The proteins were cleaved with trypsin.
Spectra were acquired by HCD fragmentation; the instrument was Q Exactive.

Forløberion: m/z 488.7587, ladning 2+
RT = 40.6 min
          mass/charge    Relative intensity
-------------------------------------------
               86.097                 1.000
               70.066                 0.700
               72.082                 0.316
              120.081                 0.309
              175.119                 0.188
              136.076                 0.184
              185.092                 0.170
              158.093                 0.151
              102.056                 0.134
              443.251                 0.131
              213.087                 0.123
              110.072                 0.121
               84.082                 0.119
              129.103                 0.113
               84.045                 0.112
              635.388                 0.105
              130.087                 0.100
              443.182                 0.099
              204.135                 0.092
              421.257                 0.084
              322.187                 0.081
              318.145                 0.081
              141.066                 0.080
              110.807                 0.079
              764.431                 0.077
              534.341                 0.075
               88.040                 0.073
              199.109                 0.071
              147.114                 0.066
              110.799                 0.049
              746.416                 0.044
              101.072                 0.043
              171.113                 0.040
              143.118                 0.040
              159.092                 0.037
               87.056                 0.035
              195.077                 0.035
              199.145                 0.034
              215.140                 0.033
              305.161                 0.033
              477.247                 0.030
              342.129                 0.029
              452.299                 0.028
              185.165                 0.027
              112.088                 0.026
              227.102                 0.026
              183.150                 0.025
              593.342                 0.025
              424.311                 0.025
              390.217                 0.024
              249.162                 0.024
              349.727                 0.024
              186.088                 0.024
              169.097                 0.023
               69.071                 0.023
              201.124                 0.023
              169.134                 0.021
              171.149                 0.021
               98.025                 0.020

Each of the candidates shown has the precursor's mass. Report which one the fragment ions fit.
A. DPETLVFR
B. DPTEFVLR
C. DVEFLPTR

It is A, DPETLVFR. Number of matched b and y ions: 9 for A, 5 for B and 1 for C.

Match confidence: secure
Assigned peaks: {"86.10": "imm. L/I", "70.07": "imm. P", "72.08": "imm. V", "120.08": "imm. F", "175.12": "y1", "185.09": "a2", "158.09": "y1-NH3", "102.06": "imm. E", "443.25": "int(ETLV)", "213.09": "b2", "84.05": "imm. E-H2O", "635.39": "y5", "443.18": "b4", "421.26": "y3", "322.19": "y2", "764.43": "y6", "534.34": "y4", "88.04": "a1", "199.11": "int(PE-CO)", "746.42": "y6-H2O", "195.08": "b2-H2O", "215.14": "int(TL)", "305.16": "y2-NH3", "342.13": "b3", "112.09": "imm. R-NH3", "227.10": "int(PE)"}